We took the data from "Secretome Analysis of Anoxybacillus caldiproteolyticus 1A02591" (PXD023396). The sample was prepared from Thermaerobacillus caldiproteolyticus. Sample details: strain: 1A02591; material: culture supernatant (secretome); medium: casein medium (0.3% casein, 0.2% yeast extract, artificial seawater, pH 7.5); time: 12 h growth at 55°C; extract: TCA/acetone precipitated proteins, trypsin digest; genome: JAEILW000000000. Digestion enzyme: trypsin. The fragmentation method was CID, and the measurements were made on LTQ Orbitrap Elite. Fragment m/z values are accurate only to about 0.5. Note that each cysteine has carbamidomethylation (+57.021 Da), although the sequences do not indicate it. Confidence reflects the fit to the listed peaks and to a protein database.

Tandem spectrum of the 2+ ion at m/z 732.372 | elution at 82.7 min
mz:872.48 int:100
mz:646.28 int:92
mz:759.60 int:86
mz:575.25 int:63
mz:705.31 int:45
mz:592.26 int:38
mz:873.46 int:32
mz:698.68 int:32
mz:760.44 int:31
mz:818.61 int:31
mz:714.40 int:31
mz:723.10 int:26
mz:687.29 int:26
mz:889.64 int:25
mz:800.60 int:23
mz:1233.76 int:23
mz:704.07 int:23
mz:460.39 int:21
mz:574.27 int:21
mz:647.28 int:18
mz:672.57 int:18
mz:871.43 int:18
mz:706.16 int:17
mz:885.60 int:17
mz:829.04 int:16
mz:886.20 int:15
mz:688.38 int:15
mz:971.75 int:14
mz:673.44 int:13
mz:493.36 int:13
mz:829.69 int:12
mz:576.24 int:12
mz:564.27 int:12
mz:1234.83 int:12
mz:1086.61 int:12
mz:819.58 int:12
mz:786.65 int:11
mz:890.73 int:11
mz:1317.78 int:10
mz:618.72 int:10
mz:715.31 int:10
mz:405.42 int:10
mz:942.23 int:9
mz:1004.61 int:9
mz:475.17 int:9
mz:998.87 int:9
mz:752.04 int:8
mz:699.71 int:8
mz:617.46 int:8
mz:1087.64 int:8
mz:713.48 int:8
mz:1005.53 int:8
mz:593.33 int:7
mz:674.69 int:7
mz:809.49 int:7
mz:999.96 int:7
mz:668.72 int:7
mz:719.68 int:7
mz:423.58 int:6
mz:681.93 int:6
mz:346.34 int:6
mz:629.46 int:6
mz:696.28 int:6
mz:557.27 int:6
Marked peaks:
y3 346.34
y5 460.39
b4-18 475.17
b4 493.36
y6-18 557.27
a5 564.27
b5-18 574.27
y6 575.25
y6 13C 576.24
b5 592.26
b5 13C 593.33
y12^2 617.46
y7-17 629.46
y7 646.28
y7 13C 647.28
y13^2 681.93
b6-18 687.29
b6-18 13C 688.38
b6 705.31
b6 13C 706.16
y8 759.60
y8 13C 760.44
b7-18 800.60
b7 818.61
b7 13C 819.58
b8-18 871.43
y9 872.48
y9 13C 873.46
b8 889.64
b8 13C 890.73
y10 971.75
b9 1004.61
y11 1086.61
y11 13C 1087.64
y12 1233.76
y12 13C 1234.83
b13 1317.78
Suggested sequence: TEFDVILADGGAQK, 99%
Modifications: none
Chemical formula: C64H102N16O23
Monoisotopic mass: 1462.7304 Da
Bond coverage: 11 of 13
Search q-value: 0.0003
From protein: Large ribosomal subunit protein bL12 (rplL, A0A7W0C046)
Location: 54-67
Protein's organism: Thermaerobacillus caldiproteolyticus
Observed mass: 1462.729 Da